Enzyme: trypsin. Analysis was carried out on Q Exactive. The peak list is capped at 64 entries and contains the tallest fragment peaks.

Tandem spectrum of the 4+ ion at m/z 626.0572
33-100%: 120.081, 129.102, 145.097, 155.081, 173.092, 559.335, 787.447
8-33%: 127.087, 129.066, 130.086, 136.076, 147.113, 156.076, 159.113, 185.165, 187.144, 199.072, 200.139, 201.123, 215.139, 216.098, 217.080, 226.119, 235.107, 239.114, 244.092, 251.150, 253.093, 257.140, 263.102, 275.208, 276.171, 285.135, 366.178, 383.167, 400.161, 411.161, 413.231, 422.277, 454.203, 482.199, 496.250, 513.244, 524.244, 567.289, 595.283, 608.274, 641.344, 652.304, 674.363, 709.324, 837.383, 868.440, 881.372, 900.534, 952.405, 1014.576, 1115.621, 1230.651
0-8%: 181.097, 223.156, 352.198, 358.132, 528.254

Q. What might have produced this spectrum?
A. ATAGDTHLGGQDFDTNLLDHFKK (99%)

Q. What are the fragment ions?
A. a2+ at 145.097; immonium F at 120.081; y1-H2O+ at 129.102; b2+ at 173.092; b2-H2O+ at 155.081; y4+ at 559.335; y6+ at 787.447; y1+ at 147.113; y5+ at 674.363; y1-NH3+ at 130.086; internal HF at 285.135; y3+ at 422.277; y2+ at 275.208; internal LDH at 366.178; b3-H2O+ at 226.119; internal DH at 253.093; internal DF-CO at 235.107; internal DHF at 400.161; internal DF at 263.102; internal FK at 276.171; internal TH at 239.114; internal TN at 216.098; internal QD at 244.092; y8+ at 1014.576; y7+ at 900.534; internal HL at 251.150; y9+ at 1115.621; internal DT at 217.080; internal LDHF at 513.244; internal AG at 129.066; internal GDTH at 411.161; internal HFK at 413.231; y10+ at 1230.651; internal HF-CO at 257.140; internal DT-H2O at 199.072; internal DHFK at 528.254; internal THL at 352.198; internal HL-CO at 223.156